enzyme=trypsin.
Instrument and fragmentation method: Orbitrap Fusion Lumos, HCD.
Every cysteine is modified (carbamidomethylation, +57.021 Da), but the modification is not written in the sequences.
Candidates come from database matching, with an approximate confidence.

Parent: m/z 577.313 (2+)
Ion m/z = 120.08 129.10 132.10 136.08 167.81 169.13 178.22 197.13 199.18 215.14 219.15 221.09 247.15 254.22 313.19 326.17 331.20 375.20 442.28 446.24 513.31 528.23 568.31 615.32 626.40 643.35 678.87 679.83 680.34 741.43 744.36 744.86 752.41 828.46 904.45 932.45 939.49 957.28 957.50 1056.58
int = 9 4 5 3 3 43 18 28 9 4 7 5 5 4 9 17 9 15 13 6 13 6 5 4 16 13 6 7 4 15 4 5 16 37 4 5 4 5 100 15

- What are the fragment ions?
  y4 at 442.28, y5 at 513.31, y6 at 626.40, y7 at 741.43, y8 at 828.46, y9 at 957.50, y10 at 1056.58, b2 at 197.13, b3 at 326.17, b5 at 528.23, y9-H2O at 939.49, a2 at 169.13, parent-H2O++ at 568.31

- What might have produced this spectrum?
  1. PVESDIAPVAR 0.99

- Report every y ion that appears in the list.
  y4, y5, y6, y7, y8, y9 and y10.

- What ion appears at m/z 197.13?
  m/z 197.13, ion b2, the first 2 residues (PV), charge 1+.

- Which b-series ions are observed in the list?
  b2, b3 and b5.

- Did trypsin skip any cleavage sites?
  None present.